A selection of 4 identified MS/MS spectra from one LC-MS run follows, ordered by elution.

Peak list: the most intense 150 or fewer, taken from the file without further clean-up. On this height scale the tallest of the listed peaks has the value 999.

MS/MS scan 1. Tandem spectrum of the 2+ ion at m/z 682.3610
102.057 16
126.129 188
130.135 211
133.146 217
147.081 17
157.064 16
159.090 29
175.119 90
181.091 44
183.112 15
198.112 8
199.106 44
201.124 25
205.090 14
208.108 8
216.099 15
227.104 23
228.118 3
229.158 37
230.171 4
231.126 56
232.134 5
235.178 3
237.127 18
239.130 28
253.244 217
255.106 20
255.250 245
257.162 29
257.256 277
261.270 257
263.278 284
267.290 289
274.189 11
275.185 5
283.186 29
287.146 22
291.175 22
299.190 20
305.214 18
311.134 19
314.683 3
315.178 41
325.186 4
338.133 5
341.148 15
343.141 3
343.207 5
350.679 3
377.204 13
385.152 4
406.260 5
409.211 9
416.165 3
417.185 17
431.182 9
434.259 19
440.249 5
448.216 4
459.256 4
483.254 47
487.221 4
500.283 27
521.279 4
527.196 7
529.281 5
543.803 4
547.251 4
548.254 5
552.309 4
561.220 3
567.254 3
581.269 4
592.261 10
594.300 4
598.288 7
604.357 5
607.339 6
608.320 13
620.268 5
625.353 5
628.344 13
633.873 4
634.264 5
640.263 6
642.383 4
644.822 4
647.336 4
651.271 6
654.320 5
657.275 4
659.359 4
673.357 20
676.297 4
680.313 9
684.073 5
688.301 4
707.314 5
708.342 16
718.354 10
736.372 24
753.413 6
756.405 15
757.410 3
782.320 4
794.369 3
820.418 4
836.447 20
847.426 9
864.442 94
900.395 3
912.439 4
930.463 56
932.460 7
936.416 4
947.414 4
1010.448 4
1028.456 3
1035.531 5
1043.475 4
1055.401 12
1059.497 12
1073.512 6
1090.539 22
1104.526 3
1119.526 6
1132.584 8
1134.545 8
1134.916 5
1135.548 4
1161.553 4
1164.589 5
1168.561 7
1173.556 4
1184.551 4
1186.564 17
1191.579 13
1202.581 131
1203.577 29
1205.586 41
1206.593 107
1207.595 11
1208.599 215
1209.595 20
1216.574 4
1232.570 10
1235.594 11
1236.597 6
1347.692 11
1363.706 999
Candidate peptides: {"(+304.21)-ESSQQPEVR": 0.90}
Modified residues: a TMTpro tag on the N-terminus
Calculated monoisotopic mass: 1362.7064 Da
Precursor error: +0.8 ppm
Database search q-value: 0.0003
Order not shown by the fragments: P6-E7
Assignments: 133.15 [reporter ion]; 130.14 [reporter ion]; 126.13 [reporter ion]; 864.44 [b5]; 175.12 [y1]; 930.46 [y8]; 483.25 [y4-NH3]; 257.16 [y2-NH3]; 500.28 [y4]; 736.37 [b4]; 1090.54 [b7]; 836.45 [a5]; 673.36 [precursor-H2O++]; 434.26 [b1]; 305.21 [whole tag]; 102.06 [imm(E)]; 756.41 [y6]; 608.32 [b3]; 628.34 [y5]; 274.19 [y2]; 847.43 [b5-NH3]; 1073.51 [b7-NH3]; 406.26 [a1]; 757.41 [y6 M+1]

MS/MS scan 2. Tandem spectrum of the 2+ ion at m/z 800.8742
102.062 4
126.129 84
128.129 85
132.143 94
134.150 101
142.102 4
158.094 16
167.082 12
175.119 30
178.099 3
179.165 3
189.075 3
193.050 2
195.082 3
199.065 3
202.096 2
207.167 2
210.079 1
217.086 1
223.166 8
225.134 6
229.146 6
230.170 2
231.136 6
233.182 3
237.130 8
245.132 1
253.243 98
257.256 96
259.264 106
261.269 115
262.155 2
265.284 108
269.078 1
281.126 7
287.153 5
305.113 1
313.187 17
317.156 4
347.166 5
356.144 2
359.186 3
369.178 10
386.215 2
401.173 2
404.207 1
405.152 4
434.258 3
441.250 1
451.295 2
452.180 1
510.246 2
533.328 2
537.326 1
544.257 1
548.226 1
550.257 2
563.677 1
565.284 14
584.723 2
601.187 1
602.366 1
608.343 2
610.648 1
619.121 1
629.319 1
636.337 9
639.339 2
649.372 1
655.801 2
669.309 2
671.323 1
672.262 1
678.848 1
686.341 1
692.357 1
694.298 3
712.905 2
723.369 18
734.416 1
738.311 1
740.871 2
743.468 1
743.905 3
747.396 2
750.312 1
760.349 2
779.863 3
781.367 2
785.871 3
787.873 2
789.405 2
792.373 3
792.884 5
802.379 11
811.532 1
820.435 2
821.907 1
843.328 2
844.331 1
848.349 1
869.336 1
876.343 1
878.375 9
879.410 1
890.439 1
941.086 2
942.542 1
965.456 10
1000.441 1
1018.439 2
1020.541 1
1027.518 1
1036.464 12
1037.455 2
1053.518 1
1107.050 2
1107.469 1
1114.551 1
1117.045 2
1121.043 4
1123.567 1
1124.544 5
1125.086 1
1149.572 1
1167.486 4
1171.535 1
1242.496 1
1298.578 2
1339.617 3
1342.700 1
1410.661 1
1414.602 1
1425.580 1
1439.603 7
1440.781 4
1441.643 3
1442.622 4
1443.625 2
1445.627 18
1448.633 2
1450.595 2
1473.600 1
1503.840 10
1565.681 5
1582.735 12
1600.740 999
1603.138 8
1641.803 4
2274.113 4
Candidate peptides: {"(+304.21)-EMASPSESSESR": 0.90}
Modified residues: a TMTpro tag on the N-terminus
Calculated monoisotopic mass: 1599.7371 Da
Precursor error: -2.0 ppm
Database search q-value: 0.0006
Order not shown by the fragments: E7-E10
Assignments: 1600.74 [precursor]; 134.15 [reporter ion]; 132.14 [reporter ion]; 128.13 [reporter ion]; 126.13 [reporter ion]; 175.12 [y1]; 723.37 [b4]; 158.09 [y1-NH3]; 1036.46 [y10]; 636.34 [b3]; 878.38 [y8]; 1167.49 [y11]; 694.30 [y6]; 1339.62 [b10]; 434.26 [b1]; 792.37 [precursor-NH3++]; 1018.44 [y10-H2O]; 608.34 [a3]; 820.44 [b5]; 262.16 [y2]; 548.23 [y5-NH3]

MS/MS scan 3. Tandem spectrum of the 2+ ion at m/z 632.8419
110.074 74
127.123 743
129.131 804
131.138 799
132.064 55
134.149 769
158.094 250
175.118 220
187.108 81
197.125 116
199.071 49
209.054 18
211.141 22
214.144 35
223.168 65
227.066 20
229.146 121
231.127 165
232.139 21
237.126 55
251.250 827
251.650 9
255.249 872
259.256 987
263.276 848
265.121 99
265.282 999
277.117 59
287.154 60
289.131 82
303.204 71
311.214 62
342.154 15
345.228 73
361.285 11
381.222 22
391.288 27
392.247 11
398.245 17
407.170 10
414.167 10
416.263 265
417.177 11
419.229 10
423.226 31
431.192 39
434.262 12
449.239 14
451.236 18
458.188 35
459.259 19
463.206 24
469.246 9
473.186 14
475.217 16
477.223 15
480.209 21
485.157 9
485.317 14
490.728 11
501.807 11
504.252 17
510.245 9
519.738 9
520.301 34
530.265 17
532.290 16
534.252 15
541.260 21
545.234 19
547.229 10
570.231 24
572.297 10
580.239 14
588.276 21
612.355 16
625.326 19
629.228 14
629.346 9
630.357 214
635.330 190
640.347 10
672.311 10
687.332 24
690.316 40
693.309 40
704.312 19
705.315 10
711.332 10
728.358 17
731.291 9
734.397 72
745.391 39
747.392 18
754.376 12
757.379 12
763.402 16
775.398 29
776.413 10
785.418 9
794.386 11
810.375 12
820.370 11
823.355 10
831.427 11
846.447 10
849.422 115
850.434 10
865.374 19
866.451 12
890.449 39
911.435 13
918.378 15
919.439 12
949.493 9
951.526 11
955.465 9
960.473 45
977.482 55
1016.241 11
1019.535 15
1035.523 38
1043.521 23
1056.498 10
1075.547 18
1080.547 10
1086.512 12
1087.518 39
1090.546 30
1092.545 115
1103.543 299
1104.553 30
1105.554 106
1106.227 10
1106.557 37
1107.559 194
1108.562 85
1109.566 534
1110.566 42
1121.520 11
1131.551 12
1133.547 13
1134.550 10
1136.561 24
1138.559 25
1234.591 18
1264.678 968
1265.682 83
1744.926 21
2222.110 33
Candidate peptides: {"(+304.21)-SQDVDQLR": 0.90}
Modified residues: a TMTpro tag on the N-terminus
Calculated monoisotopic mass: 1263.6744 Da
Precursor error: -4.0 ppm
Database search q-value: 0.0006
Order not shown by the fragments: none
Assignments: 1264.68 [precursor]; 129.13 [reporter ion]; 131.14 [reporter ion]; 134.15 [reporter ion]; 127.12 [reporter ion]; 416.26 [y3]; 158.09 [y1-NH3]; 175.12 [y1]; 630.36 [y5]; 635.33 [b3]; 849.42 [b5]; 1265.68 [precursor M+1]; 734.40 [b4]; 977.48 [b6]; 745.39 [y6]; 520.30 [b2]; 728.36 [y6-NH3]; 392.25 [b1]; 949.49 [a6]

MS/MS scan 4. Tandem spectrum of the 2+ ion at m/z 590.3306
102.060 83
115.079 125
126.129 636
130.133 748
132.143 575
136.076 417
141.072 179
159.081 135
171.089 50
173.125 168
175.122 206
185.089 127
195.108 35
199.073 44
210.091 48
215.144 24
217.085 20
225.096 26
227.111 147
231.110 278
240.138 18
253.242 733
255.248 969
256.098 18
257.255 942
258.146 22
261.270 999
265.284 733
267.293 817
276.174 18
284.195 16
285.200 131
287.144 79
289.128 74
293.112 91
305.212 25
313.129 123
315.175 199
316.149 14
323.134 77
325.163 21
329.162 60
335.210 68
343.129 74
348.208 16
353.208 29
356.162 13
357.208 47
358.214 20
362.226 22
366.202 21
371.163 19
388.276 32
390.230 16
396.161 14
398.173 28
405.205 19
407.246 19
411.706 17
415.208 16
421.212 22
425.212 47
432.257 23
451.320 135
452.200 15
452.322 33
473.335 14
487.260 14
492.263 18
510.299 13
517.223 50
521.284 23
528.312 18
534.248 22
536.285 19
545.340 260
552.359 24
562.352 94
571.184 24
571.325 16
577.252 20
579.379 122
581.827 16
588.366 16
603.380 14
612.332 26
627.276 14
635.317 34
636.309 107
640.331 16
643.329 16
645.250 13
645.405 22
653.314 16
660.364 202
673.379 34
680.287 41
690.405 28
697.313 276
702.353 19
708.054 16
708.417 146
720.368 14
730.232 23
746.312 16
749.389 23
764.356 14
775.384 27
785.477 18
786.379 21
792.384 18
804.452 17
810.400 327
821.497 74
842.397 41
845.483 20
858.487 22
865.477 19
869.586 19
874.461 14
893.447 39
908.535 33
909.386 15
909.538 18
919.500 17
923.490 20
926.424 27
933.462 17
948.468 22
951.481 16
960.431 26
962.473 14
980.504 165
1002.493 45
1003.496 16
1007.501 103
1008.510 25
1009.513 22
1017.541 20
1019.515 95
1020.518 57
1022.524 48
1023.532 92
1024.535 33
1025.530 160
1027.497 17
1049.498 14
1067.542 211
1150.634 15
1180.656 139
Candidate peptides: {"(+42.01)-AASSLEQK(+304.21)": 0.90}
Modified residues: acetylation on the N-terminus and a TMTpro tag on K8
Calculated monoisotopic mass: 1178.6468 Da
Precursor error: -0.1 ppm
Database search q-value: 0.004
Order not shown by the fragments: A1-A2
Assignments: 130.13 [reporter ion]; 126.13 [reporter ion]; 132.14 [reporter ion]; 708.42 [y3]; 451.32 [y1]; 185.09 [b2]; 579.38 [y2]; 562.35 [y2-NH3]; 821.50 [y4]; 908.54 [y5]; 452.32 [y1 M+1]; 690.41 [y3-H2O]; 305.21 [whole tag]; 909.54 [y5 M+1]

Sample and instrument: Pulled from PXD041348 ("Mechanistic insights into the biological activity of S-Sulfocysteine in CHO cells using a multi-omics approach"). Source species: Cricetulus griseus. The sample: run type: fraction series; strain: CHO-K1 GS; material: cells; extract: tryptic peptides, high pH reversed-phase fraction; fraction: fraction 1. Proteolysis: trypsin. The mass spectrometer used for acquisition was timsTOF Pro.